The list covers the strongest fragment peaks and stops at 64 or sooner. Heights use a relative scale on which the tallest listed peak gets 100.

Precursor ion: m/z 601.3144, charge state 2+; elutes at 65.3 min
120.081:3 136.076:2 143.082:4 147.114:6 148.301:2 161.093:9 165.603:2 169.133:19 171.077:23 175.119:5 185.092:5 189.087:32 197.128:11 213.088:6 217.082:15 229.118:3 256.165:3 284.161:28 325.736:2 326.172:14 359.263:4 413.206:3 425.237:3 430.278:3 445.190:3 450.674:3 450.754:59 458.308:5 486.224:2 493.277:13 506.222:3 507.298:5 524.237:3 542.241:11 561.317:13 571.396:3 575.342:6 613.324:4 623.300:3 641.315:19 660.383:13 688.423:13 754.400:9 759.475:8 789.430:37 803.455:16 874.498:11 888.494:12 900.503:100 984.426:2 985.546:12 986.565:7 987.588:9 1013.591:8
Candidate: TDPVEVMAALR (confidence 0.99)
Modifications: none
Calculated mass: 1200.6173 Da
Precursor error: -2.5 ppm
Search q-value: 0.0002
From protein: hydroxyacylglutathione hydrolase (AO090120000408, Q2U626)
Residues: 240-250
Annotation: 175.119 = y1; 189.087 = a2; 217.082 = b2; 256.165 = int(AAL); 326.172 = int(PVE); 413.206 = b4; 425.237 = int(PVEV); 430.278 = y4; 493.277 = y9++; 524.237 = b5-H2O; 542.241 = b5; 561.317 = y5; 623.300 = b6-H2O; 641.315 = b6; 660.383 = y6; 789.430 = y7; 888.494 = y8; 985.546 = y9
Further peaks fit a co-eluting peptide: STLPDLSEVIK, charge 2, m/z 601.34; its peaks: 147.114 = y1; 359.263 = y3; 575.342 = y5; 688.423 = y6; 803.455 = y7; 900.503 = y8; 1013.591 = y9

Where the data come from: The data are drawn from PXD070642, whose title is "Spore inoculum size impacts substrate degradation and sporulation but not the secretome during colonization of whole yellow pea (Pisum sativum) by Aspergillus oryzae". Species listed for the study: Lathyrus oleraceus and Aspergillus oryzae RIB40. Protease used: trypsin. Analysis was carried out on Orbitrap Exploris 480.